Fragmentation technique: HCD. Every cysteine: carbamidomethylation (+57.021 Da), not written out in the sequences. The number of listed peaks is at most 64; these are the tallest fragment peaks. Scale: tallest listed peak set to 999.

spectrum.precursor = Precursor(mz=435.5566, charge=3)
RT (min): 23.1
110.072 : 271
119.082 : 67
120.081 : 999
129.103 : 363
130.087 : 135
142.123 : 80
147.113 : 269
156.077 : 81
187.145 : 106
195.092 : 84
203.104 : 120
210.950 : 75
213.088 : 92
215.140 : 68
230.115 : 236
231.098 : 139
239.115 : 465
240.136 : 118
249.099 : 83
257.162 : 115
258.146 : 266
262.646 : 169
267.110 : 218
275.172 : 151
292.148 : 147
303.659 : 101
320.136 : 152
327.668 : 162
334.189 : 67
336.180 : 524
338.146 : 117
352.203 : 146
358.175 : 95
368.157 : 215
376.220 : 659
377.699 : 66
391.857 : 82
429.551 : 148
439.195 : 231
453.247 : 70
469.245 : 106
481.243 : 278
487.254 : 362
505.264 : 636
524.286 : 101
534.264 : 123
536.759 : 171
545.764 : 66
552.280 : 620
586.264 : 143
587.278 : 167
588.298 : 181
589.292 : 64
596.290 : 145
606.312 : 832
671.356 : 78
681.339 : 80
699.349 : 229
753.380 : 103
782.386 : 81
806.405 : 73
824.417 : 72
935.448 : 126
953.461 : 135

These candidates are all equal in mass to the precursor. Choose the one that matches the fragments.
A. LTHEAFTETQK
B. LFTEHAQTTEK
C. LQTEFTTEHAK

LTHEAFTETQK, listed as A.

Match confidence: confident
Fragment assignments:
y1	147.11
y2	275.17
y3	376.22
y4	505.26
y5	606.31
y5++	303.66
y6	753.38
y7	824.42
y8	953.46
y9++	545.76
y10++	596.29
b2	215.14
b3	352.20
b4	481.24
b5	552.28
b6	699.35
y1-H2O	129.10
y1-NH3	130.09
y2-H2O	257.16
y2-NH3	258.15
y4-H2O	487.25
y5-H2O	588.30
y7-H2O	806.41
y8-H2O	935.45
y9-H2O++	536.76
y10-H2O++	587.28
b3-H2O	334.19
b5-H2O	534.26
b6-H2O	681.34
b7-H2O	782.39
a2	187.15
a4	453.25
a5	524.29
a6	671.36
parent-H2O+++	429.55
int TE-CO	203.10
int TE-H2O	213.09
int TQ	230.12
int TE	231.10
int TH	239.12
int HE-H2O	249.10
int HE	267.11
int HEA-H2O	320.14
int HEA	338.15
int THE	368.16
int THEA	439.20
H immonium	110.07
F immonium	120.08